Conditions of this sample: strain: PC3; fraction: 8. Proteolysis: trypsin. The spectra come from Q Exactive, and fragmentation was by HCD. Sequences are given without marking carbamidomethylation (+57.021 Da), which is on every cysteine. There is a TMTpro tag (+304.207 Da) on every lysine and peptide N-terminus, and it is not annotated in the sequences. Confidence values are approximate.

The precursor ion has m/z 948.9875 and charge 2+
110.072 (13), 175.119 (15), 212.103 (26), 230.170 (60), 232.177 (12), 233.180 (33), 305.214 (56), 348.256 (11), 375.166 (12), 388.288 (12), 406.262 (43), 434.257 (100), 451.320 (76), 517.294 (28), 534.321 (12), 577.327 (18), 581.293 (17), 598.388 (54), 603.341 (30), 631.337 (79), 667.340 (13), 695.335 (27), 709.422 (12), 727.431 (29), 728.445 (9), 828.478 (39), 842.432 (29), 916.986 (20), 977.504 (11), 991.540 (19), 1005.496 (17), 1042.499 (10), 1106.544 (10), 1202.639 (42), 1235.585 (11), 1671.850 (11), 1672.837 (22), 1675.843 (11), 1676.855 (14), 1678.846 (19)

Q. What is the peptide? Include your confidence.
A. EM(ox)NPNYTEFK
Reliability: very high
Lower-ranked matches: none found

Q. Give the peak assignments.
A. 212.10 = NP internal; 305.21 = tag ion; 375.17 = PNY internal; 406.26 = a_1; 434.26 = b_1; 451.32 = y_1; 517.29 = b_2-64; 581.29 = b_2; 598.39 = y_2; 631.34 = b_3-64; 667.34 = a_3; 695.34 = b_3; 709.42 = y_3-18; 727.43 = y_3; 828.48 = y_4; 842.43 = b_5-64; 916.99 = precursor-64^2+; 991.54 = y_5; 1005.50 = b_6-64; 1106.54 = b_7-64; 1202.64 = y_7; 1235.59 = b_8-64

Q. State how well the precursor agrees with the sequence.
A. The mass error is +1.1 ppm, as the calculated m/z is 948.9865.

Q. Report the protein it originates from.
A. Glycogen synthase kinase-3 beta (GSK3B, P49841), residues 283 to 292; it is shared, with other genes numbering 1.

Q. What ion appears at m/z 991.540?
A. The m/z 991.540 peak is y_5, meaning the last 5 residues (YTEFK), charge 1+.

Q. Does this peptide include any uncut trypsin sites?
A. Missed cleavages: none.